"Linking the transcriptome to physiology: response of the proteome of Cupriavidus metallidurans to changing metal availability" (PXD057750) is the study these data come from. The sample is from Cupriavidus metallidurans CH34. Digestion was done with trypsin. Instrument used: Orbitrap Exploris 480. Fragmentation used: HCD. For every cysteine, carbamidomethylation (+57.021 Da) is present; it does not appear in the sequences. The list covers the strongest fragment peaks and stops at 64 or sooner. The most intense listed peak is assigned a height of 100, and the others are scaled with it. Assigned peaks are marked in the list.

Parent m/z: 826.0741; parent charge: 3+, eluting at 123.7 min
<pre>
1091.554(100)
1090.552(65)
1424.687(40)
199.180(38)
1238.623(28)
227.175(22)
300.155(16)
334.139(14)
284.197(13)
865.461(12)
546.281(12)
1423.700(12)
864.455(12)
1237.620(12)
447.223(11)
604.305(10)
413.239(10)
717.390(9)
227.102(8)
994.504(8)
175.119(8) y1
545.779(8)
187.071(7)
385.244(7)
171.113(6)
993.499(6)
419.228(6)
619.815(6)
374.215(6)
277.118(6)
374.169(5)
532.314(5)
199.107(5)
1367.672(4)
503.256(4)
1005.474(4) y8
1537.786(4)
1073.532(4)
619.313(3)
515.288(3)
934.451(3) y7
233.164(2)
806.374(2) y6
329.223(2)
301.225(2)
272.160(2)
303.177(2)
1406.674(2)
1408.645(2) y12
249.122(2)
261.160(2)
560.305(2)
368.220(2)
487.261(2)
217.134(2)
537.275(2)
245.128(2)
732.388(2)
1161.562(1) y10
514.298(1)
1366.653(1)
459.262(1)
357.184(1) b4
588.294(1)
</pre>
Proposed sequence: EAGVVTEVIAVSCGVAQCQETLR
Confidence: highly likely, 90%
Competing matches: none close
Modified residues: only the fixed ones
Chemical formula: C102H174N30O37S2
Mass error: -3.7 ppm
Share of listed intensity explained: 4%
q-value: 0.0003
Observed mass: 2475.200 Da
Further peaks fit a co-eluting peptide: ILGEFPEFLTEAQR, charge 2, m/z 825.43; its peaks: b2 227.18, b3 284.20, y2 303.18, y3 374.22, b4 413.24, y4 503.26, b5 560.31, y5 604.31, y6 717.39, y7 864.46, y8 993.50, y9 1090.55, y10 1237.62